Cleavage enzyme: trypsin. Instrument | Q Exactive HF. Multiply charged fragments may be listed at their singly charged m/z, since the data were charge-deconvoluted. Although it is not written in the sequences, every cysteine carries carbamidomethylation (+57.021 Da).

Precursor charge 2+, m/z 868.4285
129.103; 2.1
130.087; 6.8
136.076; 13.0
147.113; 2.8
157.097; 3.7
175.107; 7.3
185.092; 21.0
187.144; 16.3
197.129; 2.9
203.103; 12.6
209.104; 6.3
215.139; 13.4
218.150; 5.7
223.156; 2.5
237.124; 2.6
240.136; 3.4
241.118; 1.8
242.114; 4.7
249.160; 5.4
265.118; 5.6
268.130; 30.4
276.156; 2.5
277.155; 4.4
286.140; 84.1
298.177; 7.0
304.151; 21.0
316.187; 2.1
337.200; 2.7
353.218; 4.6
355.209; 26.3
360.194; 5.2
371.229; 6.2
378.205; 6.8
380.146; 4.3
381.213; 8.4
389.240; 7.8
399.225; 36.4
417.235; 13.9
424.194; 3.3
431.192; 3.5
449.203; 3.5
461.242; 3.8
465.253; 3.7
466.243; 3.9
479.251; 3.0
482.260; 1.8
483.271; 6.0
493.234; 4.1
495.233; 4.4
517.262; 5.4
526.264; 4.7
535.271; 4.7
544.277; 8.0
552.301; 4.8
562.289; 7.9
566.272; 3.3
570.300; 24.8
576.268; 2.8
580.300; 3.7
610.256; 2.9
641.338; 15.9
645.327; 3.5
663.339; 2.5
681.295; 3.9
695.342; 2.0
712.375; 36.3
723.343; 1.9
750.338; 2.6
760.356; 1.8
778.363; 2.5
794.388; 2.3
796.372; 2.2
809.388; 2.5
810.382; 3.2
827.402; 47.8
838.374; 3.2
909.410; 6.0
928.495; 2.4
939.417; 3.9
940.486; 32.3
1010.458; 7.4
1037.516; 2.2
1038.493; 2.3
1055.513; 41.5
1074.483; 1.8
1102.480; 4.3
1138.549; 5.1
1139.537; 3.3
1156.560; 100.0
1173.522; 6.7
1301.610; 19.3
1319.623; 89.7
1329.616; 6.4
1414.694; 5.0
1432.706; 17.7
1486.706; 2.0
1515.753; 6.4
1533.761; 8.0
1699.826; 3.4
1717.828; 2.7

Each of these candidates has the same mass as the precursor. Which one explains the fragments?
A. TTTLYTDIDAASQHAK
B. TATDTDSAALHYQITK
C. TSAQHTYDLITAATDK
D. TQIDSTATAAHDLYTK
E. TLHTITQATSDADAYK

A: TTTLYTDIDAASQHAK. Matched b and y ion counts: 19 for A, 1 for B, 1 for C, 1 for D and 3 for E.

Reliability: 0.99
Labelled peaks:
y1-H2O: 129.103
y1-NH3: 130.087
immonium Y: 136.076
y1: 147.113
a2: 175.107
b2-H2O: 185.092
int TL-CO: 187.144
int TL-H2O: 197.129
b2: 203.103
int HA: 209.104
int TL: 215.139
y2: 218.150
int YT-CO: 237.124
int LY-CO: 249.160
int YT: 265.118
a3: 276.156
int LY: 277.155
b3-H2O: 286.140
int TTL-H2O: 298.177
b3: 304.151
int TTL: 316.187
y3-H2O: 337.200
y3: 355.209
int TLY-H2O: 360.194
int TLY: 378.205
int YTD: 380.146
a4: 389.240
b4-H2O: 399.225
b4: 417.235
int ASQH: 424.194
y4-NH3: 466.243
int TTLY: 479.251
y4: 483.271
int LYTD: 493.234
a5: 552.301
b5-H2O: 562.289
y5: 570.300
b5: 580.300
y6: 641.338
b6-H2O: 663.339
y7-NH3: 695.342
y7: 712.375
b7-H2O: 778.363
b7: 796.372
y8-H2O: 809.388
y8-NH3: 810.382
y8: 827.402
y9: 940.486
y10-NH3: 1038.493
y10: 1055.513
y11-H2O: 1138.549
y11-NH3: 1139.537
y11: 1156.560
y12-H2O: 1301.610
y12: 1319.623
y13-H2O: 1414.694
y13: 1432.706
y14-H2O: 1515.753
y14: 1533.761